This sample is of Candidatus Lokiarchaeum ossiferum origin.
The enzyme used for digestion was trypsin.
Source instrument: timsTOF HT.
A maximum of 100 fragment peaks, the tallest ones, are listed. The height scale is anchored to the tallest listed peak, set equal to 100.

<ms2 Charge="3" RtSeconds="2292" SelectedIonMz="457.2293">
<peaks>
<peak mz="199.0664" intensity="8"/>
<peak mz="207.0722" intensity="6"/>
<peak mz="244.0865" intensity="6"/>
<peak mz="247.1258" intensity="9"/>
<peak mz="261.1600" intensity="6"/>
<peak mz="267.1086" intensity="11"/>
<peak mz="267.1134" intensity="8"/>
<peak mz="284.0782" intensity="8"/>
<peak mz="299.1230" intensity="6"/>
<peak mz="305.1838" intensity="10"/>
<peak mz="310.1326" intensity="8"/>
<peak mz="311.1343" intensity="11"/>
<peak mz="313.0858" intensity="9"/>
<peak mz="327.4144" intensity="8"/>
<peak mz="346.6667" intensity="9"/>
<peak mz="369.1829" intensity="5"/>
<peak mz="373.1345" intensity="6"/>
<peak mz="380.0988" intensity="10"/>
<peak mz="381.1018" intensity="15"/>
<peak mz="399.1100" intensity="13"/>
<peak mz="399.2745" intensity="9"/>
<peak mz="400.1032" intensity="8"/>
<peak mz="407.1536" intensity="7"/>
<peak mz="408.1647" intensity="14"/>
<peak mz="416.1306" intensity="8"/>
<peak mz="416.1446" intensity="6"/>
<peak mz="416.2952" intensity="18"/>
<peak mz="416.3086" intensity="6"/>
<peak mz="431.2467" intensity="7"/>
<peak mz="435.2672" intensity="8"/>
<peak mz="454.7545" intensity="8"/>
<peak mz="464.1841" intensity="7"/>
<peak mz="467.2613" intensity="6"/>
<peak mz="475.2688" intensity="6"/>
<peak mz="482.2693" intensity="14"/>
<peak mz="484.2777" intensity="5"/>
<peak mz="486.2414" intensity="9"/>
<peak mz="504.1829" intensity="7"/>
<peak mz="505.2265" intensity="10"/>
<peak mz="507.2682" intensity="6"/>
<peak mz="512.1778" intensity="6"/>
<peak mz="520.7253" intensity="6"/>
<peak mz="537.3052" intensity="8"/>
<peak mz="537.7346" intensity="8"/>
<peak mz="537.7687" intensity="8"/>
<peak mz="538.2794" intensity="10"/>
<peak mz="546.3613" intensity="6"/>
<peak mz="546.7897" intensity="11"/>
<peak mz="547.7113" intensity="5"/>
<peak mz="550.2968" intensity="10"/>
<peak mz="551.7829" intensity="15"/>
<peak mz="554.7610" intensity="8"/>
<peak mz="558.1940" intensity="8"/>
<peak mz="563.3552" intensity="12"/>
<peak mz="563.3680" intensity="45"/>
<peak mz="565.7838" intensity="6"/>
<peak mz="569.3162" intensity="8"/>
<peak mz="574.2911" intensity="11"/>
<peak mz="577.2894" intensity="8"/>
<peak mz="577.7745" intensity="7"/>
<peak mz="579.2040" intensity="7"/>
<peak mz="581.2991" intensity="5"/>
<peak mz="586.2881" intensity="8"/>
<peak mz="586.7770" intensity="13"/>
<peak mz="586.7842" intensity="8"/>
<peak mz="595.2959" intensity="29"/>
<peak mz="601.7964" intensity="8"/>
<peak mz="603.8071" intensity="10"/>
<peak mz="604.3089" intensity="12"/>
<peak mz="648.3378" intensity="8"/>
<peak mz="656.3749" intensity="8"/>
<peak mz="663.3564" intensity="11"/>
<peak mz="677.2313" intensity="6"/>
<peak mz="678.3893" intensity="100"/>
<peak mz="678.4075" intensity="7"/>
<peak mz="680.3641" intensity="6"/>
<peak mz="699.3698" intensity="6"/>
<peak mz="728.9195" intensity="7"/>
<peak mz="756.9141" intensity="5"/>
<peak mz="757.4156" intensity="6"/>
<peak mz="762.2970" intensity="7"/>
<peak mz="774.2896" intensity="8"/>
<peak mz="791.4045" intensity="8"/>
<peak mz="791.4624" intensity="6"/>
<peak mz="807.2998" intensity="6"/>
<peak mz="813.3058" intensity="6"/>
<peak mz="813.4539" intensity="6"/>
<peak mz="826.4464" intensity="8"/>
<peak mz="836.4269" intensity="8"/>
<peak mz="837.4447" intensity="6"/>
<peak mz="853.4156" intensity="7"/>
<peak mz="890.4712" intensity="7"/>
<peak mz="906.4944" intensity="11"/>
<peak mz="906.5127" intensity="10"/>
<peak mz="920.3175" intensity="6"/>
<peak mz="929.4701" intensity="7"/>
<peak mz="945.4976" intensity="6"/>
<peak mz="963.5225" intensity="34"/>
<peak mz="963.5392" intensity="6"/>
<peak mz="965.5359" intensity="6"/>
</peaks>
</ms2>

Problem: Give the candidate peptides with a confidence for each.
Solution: YNEGDIDFLRK (confident)

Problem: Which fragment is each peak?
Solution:
399.2745 → y3-NH3
407.1536 → b3
416.2952 → y3
464.1841 → b4
482.2693 → y8++
538.2794 → y9-NH3++
546.7897 → y9++
563.3680 → y4
579.2040 → b5
595.2959 → y10-NH3++
603.8071 → y10++
604.3089 → y10++ M+1
678.3893 → y5
791.4624 → y6
807.2998 → b7
906.5127 → y7
945.4976 → y8-H2O
963.5225 → y8